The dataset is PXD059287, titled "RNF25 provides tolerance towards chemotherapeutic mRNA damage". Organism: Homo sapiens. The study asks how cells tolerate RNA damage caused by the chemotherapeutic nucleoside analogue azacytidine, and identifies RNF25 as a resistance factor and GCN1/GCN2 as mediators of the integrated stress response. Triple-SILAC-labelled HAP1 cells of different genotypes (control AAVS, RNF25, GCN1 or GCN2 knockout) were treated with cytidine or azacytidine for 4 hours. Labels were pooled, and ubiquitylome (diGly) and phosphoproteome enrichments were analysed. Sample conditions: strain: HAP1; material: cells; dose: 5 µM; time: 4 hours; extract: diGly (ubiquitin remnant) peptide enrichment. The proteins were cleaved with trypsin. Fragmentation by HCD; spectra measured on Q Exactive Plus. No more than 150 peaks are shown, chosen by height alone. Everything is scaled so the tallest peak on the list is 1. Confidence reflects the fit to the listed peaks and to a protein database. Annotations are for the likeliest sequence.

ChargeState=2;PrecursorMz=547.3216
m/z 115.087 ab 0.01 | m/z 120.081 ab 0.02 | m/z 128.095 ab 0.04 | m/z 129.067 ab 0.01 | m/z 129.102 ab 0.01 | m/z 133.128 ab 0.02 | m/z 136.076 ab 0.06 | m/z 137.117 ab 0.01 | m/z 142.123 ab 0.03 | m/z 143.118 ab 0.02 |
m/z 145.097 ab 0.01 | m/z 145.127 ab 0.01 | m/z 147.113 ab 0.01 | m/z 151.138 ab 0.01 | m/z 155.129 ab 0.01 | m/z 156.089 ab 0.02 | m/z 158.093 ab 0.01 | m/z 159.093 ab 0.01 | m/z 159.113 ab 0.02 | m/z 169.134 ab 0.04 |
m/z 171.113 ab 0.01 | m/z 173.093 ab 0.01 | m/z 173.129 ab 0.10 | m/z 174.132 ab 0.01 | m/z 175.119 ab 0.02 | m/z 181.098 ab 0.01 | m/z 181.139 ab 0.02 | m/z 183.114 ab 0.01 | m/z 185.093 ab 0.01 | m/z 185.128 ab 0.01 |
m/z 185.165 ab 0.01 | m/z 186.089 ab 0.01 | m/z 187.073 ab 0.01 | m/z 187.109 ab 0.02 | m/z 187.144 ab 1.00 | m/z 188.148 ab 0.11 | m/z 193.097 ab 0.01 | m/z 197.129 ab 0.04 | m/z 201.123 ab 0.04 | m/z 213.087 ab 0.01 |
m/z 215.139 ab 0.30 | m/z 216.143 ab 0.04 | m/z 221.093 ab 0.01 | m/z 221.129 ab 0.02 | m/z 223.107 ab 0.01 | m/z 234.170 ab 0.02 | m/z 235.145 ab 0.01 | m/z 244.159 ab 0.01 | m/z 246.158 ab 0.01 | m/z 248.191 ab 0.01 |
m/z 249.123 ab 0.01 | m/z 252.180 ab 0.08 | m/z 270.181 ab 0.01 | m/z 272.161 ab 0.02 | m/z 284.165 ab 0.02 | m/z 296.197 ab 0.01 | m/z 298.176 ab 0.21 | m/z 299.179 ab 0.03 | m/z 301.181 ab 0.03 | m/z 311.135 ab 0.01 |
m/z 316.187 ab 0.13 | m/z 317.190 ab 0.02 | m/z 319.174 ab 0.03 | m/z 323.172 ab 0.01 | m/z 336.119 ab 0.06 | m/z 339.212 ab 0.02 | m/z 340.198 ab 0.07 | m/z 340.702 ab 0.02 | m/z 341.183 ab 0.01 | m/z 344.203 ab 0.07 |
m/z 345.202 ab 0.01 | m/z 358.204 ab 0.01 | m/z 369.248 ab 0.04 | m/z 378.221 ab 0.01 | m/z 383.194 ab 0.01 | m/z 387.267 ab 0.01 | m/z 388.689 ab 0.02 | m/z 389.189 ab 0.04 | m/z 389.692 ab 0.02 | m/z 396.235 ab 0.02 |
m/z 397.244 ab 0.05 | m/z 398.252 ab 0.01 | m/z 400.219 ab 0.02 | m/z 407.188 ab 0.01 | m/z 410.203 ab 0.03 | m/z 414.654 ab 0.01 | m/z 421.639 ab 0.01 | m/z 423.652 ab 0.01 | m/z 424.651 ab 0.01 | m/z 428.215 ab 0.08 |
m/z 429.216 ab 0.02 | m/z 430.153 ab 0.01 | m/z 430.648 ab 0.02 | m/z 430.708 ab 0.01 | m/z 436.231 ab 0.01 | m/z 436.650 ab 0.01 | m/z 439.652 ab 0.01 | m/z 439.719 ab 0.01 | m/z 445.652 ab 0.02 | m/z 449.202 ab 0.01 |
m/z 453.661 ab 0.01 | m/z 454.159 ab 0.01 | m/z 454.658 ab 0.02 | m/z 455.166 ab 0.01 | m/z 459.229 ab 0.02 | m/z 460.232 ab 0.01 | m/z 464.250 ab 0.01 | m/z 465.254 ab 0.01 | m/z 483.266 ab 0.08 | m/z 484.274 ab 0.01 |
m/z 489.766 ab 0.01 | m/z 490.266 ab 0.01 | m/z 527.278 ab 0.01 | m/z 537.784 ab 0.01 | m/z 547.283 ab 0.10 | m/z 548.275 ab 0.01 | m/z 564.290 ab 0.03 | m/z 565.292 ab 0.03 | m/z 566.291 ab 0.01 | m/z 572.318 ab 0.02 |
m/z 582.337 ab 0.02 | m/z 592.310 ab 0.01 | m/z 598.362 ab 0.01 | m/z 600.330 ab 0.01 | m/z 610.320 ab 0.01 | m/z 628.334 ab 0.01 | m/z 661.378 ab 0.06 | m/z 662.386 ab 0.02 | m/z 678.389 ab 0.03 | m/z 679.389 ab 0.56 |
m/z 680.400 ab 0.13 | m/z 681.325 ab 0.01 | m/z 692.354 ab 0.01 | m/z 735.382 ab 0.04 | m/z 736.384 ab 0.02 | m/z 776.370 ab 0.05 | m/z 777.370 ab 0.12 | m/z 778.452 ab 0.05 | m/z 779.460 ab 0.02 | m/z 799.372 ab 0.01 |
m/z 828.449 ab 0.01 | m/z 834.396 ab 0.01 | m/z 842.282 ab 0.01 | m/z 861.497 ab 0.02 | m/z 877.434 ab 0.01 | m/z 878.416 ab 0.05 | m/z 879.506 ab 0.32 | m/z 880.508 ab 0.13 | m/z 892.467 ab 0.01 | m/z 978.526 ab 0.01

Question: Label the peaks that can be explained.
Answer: 155.129 = y1 | 252.180 = y2 | 339.212 = y3 | 396.235 = y4 | 483.266 = y5 | 582.337 = y6 | 679.389 = y7 | 340.198 = y7 2+ | 778.452 = y8 | 879.506 = y9 | 215.139 = b2 | 316.187 = b3 | 137.117 = y1-H2O | 234.170 = y2-H2O | 378.221 = y4-H2O | 465.254 = y5-H2O | 661.378 = y7-H2O | 861.497 = y9-H2O | 197.129 = b2-H2O | 298.176 = b3-H2O | 397.244 = b4-H2O | 187.144 = a2 | 159.113 = int. VS-CO | 173.129 = int. TV-CO | 183.114 = int. TV-H2O | 185.093 = int. SP | 187.109 = int. VS | 201.123 = int. TV | 296.197 = int. VPV | 341.183 = int. PVSG | 428.215 = int. PVSGS | 174.132 = int. TV-CO isotope | 188.148 = a2 isotope | 216.143 = b2 isotope | 299.179 = b3-H2O isotope | 317.190 = b3 isotope | 340.702 = y7 2+ isotope | 429.216 = int. PVSGS isotope | 662.386 = y7-H2O isotope | 779.460 = y8 isotope | 880.508 = y9 isotope

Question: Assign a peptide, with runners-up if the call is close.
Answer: TITVPVSGSPK(+8), 99%

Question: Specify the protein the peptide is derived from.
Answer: BRCA2-interacting transcriptional repressor EMSY (EMSY, Q7Z589), residues 230 to 240.